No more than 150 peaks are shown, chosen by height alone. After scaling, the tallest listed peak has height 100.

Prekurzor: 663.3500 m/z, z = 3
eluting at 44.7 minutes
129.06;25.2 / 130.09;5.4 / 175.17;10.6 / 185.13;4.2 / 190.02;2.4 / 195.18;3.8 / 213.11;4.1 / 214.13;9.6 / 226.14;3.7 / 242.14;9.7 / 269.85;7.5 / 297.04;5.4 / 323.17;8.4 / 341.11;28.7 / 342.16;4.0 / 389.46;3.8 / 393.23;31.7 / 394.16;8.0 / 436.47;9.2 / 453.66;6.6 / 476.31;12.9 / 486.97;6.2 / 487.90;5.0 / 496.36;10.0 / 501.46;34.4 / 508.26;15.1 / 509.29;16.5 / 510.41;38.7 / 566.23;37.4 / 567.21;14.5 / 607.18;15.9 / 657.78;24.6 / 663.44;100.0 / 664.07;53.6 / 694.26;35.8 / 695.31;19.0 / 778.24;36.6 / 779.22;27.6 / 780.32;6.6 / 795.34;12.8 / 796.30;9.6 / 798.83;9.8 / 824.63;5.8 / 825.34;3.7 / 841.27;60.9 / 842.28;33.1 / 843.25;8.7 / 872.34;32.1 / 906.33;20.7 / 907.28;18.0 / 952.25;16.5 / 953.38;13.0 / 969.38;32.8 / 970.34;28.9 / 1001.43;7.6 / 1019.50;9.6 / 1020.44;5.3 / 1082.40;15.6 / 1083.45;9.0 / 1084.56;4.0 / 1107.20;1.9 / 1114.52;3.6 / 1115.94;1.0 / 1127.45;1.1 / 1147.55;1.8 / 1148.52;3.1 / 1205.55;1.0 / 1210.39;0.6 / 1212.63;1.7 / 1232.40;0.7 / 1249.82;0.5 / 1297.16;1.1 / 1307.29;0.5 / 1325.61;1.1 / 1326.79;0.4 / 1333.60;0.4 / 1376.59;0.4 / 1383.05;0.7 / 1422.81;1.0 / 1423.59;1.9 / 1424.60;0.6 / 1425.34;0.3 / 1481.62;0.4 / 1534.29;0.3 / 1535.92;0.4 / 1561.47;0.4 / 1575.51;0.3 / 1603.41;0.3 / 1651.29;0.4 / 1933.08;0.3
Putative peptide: SPRPQPDKLQFSVDAFR (0.99)
Mods: none; Theoretical neutral mass: 1987.0276 Da; Precursor mass error: +0.3 ppm; Matched intensity: 53%; Bonds covered: 13 of 16; Neutral mass: 1987.028 Da
Fragment annotation: 175.17 -> y(1)+ | 393.23 -> y(3)+ | 508.26 -> y(4)+ | 607.18 -> y(5)+ | 694.26 -> y(6)+ | 841.27 -> y(7)+ | 969.38 -> y(8)+ | 1082.40 -> y(9)+ | 1325.61 -> y(11)+ | 824.63 -> y(14)++ | 185.13 -> b(2)+ | 341.11 -> b(3)+ | 566.23 -> b(5)+ | 778.24 -> b(7)+ | 389.46 -> b(7)++ | 906.33 -> b(8)+ | 453.66 -> b(8)++ | 1019.50 -> b(9)+ | 510.41 -> b(9)++ | 1147.55 -> b(10)+ | 798.83 -> b(14)++ | 476.31 -> y(8)-H2O++ | 1001.43 -> b(9)-H2O+ | 501.46 -> b(9)-H2O++ | 323.17 -> b(3)-H2O+ or b(6)-H2O++ | 394.16 -> y(3)+ 13C | 567.21 -> b(5)+ 13C | 695.31 -> y(6)+ 13C | 842.28 -> y(7)+ 13C | 1020.44 -> b(9)+ 13C | 1083.45 -> y(9)+ 13C | 1326.79 -> y(11)+ 13C

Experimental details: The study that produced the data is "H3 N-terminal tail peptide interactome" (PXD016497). The material is from Xenopus laevis. Conditions of this sample: material: egg extract; extract: biotinylated H3.3 N-terminal tail peptide pull-down, streptavidin beads. Proteolytic enzyme: trypsin. Which instrument and fragmentation? Orbitrap Fusion and HCD. Fragments were measured at unit resolution, so match them within 0.5 m/z.